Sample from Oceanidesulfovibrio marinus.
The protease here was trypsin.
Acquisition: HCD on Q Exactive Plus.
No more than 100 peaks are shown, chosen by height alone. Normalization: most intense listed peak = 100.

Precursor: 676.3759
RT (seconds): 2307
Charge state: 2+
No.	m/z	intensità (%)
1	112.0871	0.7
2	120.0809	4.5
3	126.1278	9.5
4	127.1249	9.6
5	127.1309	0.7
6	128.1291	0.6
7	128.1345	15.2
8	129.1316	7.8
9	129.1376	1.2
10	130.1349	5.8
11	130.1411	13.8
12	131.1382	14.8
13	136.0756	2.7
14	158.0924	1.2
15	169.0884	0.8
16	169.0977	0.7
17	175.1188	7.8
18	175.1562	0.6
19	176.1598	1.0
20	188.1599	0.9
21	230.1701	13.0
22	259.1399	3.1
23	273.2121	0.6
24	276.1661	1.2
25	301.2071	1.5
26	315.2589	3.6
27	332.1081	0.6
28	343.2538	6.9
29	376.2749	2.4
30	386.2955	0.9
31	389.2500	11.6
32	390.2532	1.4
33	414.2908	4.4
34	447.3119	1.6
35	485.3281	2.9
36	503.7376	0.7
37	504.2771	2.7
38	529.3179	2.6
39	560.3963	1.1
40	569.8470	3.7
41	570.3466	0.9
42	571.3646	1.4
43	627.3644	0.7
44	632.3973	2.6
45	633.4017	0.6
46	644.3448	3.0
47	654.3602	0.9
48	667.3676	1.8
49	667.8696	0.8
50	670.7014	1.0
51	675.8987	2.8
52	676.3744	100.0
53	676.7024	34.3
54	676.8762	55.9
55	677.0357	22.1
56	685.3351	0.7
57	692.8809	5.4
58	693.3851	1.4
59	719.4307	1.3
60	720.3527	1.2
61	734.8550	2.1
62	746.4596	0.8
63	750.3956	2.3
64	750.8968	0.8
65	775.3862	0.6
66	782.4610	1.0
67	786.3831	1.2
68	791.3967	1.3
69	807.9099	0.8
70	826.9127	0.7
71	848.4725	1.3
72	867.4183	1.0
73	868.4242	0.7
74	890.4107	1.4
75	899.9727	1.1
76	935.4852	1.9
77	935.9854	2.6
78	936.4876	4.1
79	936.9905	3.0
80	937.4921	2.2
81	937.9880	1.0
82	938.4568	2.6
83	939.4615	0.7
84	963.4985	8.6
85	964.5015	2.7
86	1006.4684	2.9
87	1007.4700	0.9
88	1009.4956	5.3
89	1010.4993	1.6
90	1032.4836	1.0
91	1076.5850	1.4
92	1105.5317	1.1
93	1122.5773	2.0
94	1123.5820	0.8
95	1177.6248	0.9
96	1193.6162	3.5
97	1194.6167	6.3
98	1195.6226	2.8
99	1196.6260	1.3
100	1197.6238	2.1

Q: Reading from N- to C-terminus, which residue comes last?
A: R, that is, arginine.

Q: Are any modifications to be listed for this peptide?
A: Yes. Modification entry: a TMT 6/10/11-plex tag on the N-terminus.

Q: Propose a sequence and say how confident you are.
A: [+229.1629]-LAAFSEDITR [0.99]

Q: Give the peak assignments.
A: 175.1188: y1, 276.1661: y2, 389.2500: y3, 504.2771: y4, 720.3527: y6, 867.4183: y7, 938.4568: y8, 1009.4956: y9, 343.2538: b1, 414.2908: b2, 485.3281: b3, 632.3973: b4, 719.4307: b5, 848.4725: b6, 963.4985: b7, 1076.5850: b8, 1177.6248: b9, 158.0924: y1-NH3, 259.1399: y2-NH3, 315.2589: a1, 386.2955: a2, 667.3676: precursor-H2O^2, 676.3744: precursor^2, 332.1081: SED internal, 112.0871: imm R-NH3, 120.0809: imm F, 230.1701: cleaved tag, 126.1278: reporter ion, 127.1249: reporter ion, 127.1309: reporter ion, 128.1291: reporter ion, 128.1345: reporter ion, 129.1316: reporter ion, 129.1376: reporter ion, 130.1349: reporter ion, 130.1411: reporter ion, 131.1382: reporter ion, 390.2532: y3 13C, 633.4017: b4 13C, 667.8696: precursor-H2O^2 13C, 676.8762: precursor^2 13C, 868.4242: y7 13C, 939.4615: y8 13C, 964.5015: b7 13C, 1010.4993: y9 13C
Probable second peptide in the scan: [+229.1629]-ILDPNVLGAEHYQTAR, charge 3, m/z 676.04; its peaks: 571.3646: b3, 775.3862: y6, 782.4610: b5, 1032.4836: y9